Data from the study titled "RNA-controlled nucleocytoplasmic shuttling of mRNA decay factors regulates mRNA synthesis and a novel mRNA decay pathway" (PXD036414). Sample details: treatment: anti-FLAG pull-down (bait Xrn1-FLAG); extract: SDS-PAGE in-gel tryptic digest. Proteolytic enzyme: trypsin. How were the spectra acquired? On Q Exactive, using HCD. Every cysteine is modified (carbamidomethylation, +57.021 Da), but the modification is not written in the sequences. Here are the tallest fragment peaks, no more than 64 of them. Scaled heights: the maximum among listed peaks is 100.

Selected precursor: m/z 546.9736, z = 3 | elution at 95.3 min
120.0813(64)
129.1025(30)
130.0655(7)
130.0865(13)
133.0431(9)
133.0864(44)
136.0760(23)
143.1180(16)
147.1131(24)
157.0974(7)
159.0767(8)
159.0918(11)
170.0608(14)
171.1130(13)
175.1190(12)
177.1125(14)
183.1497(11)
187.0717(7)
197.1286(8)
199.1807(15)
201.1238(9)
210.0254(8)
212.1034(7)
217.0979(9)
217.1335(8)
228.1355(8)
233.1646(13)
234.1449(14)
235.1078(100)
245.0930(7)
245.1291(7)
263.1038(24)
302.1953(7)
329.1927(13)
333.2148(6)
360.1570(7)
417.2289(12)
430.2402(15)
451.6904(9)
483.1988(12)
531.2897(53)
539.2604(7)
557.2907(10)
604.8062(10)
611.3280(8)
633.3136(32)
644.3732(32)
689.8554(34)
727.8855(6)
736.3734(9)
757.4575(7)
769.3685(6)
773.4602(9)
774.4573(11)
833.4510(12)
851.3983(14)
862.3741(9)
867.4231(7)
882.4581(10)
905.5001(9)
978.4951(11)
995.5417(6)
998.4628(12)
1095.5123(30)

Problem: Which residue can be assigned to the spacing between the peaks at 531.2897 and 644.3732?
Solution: The gap equals 113.0835 and corresponds to leucine or isoleucine (L/I), which has a residue mass of 113.0841.

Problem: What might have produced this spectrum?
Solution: LSNLEPDILITTPGR
Certainty: firm

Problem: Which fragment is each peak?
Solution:
175.1190,y(1)
201.1238,b(2)
329.1927,y(3)
430.2402,y(4)
531.2897,y(5)
557.2907,b(5)
644.3732,y(6)
757.4575,y(7)
769.3685,b(7)
882.4581,b(8)
995.5417,b(9)

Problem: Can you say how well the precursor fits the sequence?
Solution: Referenced to the computed m/z of 546.9736, the error is +0.1 ppm.

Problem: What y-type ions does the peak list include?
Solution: y1, y3, y4, y5, y6 and y7.

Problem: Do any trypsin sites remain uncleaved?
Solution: None.

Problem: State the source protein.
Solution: ATP-dependent RNA helicase DBP6 (DBP6, P53734), residues 306 to 320.